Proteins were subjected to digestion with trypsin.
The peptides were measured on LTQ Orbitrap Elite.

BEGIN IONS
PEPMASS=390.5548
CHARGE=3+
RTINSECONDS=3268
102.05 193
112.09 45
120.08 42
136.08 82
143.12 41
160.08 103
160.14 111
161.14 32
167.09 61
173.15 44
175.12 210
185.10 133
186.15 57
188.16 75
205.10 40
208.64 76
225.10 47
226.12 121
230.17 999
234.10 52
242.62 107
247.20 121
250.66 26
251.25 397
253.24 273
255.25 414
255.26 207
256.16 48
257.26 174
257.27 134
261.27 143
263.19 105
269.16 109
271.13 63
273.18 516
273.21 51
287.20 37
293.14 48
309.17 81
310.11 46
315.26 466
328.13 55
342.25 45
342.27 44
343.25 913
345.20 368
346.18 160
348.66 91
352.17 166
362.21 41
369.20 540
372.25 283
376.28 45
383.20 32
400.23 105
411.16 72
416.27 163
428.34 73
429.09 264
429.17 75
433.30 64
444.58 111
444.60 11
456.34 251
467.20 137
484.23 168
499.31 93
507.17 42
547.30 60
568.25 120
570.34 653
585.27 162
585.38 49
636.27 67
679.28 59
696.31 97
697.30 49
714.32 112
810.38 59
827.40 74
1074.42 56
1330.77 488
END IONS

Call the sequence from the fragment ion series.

The precursor's neutral mass is 1168.643 Da, given m/z 390.5548 and charge 3+.

With water plus a proton (19.018) as the starting point, the y ladder from the C-terminus reads:
y1 175.12: +156.10 = R
y2 369.20: +194.08 = H(+57.02)
y3 484.23: +115.03 = D
y4 585.27: +101.04 = T
y5 714.32: +129.05 = E
y6 827.40: +113.08 = L/I
Beyond the last y ion, up to the whole peptide (MH+): 342.25 = L/I with the terminal +229.16

Take a proton (1.007) as the start and read the b series from the N-terminus:
b1 343.25: +342.24 = L/I with the terminal +229.16
b2 456.34: +113.09 = L/I
b3 585.38: +129.04 = E

The match is (+229.16)-LLETDH(+57.02)R (calculated mass 1168.640 Da). Caveat: nothing in these steps tells L from I.

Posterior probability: 90%
Peak labels:
- 102.05: imm E
- 112.09: imm R-17
- 175.12: y1
- 185.10: y2(2+)
- 230.17: tag ion
- 234.10: y3-17(2+)
- 242.62: y3(2+)
- 293.14: y4(2+)
- 315.26: a1
- 343.25: b1
- 348.66: y5-18(2+)
- 352.17: y2-17
- 369.20: y2
- 411.16: internal TDH(+57.02)
- 428.34: a2
- 456.34: b2
- 467.20: y3-17
- 484.23: y3
- 568.25: y4-17
- 585.27: y4
- 585.38: b3
- 696.31: y5-18
- 697.30: y5-17
- 714.32: y5
- 810.38: y6-17
- 827.40: y6